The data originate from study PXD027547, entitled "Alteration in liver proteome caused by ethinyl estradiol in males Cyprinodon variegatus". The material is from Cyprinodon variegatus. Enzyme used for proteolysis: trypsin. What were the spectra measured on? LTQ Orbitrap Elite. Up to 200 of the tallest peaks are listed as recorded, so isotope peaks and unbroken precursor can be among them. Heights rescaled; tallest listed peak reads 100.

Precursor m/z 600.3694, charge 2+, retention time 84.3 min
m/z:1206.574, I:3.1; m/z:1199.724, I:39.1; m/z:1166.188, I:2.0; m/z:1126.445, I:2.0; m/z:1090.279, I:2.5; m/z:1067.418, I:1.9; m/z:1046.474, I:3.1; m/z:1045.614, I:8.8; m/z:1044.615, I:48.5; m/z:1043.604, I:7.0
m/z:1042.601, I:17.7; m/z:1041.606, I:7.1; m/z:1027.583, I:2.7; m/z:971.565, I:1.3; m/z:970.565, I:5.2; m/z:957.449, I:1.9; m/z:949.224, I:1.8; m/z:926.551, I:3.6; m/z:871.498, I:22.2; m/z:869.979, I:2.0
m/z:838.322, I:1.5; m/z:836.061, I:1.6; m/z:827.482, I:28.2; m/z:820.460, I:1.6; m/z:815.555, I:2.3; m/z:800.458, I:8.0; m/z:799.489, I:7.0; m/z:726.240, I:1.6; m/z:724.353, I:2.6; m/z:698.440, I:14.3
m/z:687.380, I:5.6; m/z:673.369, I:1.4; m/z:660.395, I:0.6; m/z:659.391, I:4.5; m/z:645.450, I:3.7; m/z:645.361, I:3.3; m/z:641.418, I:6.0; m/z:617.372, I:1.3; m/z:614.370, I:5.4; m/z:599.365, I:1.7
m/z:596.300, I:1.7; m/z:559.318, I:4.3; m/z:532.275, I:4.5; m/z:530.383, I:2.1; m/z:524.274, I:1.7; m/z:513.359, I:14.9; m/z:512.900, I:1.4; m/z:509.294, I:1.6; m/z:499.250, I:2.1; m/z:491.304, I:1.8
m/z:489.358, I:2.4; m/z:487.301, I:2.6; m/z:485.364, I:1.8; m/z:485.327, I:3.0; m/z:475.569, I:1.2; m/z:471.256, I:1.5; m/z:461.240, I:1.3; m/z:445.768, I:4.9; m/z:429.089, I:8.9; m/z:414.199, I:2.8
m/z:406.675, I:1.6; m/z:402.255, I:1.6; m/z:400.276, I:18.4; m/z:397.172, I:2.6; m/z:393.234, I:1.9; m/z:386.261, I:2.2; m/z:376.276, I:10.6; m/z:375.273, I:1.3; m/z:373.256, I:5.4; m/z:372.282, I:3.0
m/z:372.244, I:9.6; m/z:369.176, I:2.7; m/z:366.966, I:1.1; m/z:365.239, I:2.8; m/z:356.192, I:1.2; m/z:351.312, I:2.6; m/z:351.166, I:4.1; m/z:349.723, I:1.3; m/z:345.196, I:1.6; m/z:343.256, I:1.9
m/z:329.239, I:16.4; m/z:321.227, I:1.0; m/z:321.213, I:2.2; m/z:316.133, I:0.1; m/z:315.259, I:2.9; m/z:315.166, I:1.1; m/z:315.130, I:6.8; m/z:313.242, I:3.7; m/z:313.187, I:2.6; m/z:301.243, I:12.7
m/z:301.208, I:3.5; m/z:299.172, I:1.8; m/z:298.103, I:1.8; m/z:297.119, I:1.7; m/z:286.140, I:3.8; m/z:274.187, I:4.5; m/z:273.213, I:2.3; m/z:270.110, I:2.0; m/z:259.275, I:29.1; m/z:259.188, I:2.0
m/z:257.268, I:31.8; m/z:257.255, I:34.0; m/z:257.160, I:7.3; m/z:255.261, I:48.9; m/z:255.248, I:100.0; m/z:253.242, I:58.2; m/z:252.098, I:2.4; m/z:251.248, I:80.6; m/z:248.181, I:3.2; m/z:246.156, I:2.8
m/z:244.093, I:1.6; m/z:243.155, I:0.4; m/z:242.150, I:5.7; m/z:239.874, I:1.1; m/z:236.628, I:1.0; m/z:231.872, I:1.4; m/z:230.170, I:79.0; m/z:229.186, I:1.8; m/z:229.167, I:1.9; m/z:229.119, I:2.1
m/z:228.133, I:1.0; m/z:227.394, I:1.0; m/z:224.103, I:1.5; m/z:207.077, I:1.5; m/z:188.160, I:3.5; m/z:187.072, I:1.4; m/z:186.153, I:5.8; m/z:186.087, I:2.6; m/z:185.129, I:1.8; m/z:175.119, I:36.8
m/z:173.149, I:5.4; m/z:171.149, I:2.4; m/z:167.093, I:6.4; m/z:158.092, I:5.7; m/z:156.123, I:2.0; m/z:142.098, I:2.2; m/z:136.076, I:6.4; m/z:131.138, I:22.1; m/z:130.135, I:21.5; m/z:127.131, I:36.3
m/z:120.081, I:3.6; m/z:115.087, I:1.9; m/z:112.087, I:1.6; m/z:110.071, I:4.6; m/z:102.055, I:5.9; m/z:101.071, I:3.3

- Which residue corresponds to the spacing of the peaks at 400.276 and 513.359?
  Here the gap is 113.083, a match for leucine or isoleucine (L/I) with its residue mass of 113.084.

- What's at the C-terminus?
  Arginine, symbol R.

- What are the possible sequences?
  [TMT6plex]-VALQGEVVR - 99%

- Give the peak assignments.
  101.071 imm. Q
102.055 imm. E
112.087 imm. R-NH3
127.131 tag reporter
130.135 tag reporter
131.138 tag reporter
158.092 y1-NH3
175.119 y1
230.170 whole tag
257.160 y2-NH3
274.187 y2
286.140 int GEV
297.119 int QGE-H2O
299.172 int LQG
301.243 a1
313.187 int ALQ
315.130 int QGE
316.133 int QGE isotope
329.239 b1
372.282 a2
373.256 y3
400.276 b2
414.199 int QGEV
485.364 a3
513.359 b3
559.318 y5
641.418 b4
687.380 y6
698.440 b5
799.489 a6
800.458 y7
827.482 b6
871.498 y8
926.551 b7
1199.724 parent